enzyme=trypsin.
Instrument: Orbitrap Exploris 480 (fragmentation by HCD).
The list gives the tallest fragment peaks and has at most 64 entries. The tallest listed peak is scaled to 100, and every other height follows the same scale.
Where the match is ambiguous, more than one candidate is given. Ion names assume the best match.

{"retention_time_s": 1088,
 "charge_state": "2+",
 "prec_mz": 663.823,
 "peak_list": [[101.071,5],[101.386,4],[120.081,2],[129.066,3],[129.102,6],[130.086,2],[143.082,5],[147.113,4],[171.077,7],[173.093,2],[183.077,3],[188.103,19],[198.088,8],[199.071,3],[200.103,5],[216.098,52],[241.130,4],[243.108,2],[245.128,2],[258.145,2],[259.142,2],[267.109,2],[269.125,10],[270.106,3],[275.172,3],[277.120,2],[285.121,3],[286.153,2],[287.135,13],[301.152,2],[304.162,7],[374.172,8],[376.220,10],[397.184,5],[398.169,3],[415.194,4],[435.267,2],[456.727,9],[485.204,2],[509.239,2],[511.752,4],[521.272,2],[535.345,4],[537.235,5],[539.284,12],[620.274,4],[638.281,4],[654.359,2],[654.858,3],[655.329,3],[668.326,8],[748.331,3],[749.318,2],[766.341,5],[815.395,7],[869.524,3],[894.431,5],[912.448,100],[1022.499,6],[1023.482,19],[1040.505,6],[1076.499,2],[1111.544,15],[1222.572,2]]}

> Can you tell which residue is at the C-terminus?
Lysine (K)

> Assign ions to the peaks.
147.113  y1 +K
275.172  y2 +Q
376.220  y3 +T
539.284  y4 +Y
668.326  y5 +E
815.395  y6 +F
912.448  y7 +P
456.727  y7^2
1040.505  y8 +Q
1111.544  y9 +A
216.098  b2 +NT
287.135  b3 +A
415.194  b4 +Q
129.102  y1-H2O
130.086  y1-NH3
258.145  y2-NH3
521.272  y4-H2O
894.431  y7-H2O
1022.499  y8-H2O
1023.482  y8-NH3
511.752  y8-H2O^2
198.088  b2-H2O
199.071  b2-NH3
269.125  b3-H2O
270.106  b3-NH3
397.184  b4-H2O
398.169  b4-NH3
188.103  a2
259.142  a3
173.093  internal TA
200.103  internal AQ
245.128  internal PF
277.120  internal FE
301.152  internal TAQ
374.172  internal PFE
537.235  internal PFEY
638.281  internal PFEYT
766.341  internal PFEYTQ
101.071  imm Q
120.081  imm F

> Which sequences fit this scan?
NTAQPFEYTQK
Conf.: very high, 99%

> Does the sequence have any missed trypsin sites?
None.

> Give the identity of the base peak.
The peak at m/z 912.448 is assigned to y7, which represents the last 7 residues (PFEYTQK), charge 1+.